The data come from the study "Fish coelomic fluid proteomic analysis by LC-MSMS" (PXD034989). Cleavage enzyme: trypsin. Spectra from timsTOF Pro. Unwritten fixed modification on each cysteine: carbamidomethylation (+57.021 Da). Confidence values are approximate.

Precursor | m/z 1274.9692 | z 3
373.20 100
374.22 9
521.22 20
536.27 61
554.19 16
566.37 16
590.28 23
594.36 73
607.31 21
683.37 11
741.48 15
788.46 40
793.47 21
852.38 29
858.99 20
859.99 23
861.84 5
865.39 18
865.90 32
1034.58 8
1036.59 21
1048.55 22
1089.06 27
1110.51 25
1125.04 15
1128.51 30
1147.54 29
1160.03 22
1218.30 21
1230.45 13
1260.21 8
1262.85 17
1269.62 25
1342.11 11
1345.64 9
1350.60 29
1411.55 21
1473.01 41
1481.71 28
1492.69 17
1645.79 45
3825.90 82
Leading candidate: NPLGLVPTLETPSGQVIYESPITCEYLDEAYPEK, probability 60%
Explained peaks:
373.20 100 y3
374.22 9 unknown
521.22 20 EYLD internal
536.27 61 y4
554.19 16 TCEY internal
566.37 16 unknown
590.28 23 y5-NH3
594.36 73 b6
607.31 21 y5
683.37 11 unknown
741.48 15 unknown
788.46 40 unknown
793.47 21 unknown
852.38 29 unknown
858.99 20 unknown
859.99 23 unknown
861.84 5 unknown
865.39 18 unknown
865.90 32 unknown
1034.58 8 b10
1036.59 21 unknown
1048.55 22 unknown
1089.06 27 unknown
1110.51 25 y18^2+
1125.04 15 unknown
1128.51 30 unknown
1147.54 29 unknown
1160.03 22 y19^2+
1218.30 21 unknown
1230.45 13 unknown
1260.21 8 unknown
1262.85 17 unknown
1269.62 25 unknown
1342.11 11 unknown
1345.64 9 unknown
1350.60 29 unknown
1411.55 21 unknown
1473.01 41 unknown
1481.71 28 unknown
1492.69 17 unknown
1645.79 45 unknown
3825.90 82 unknown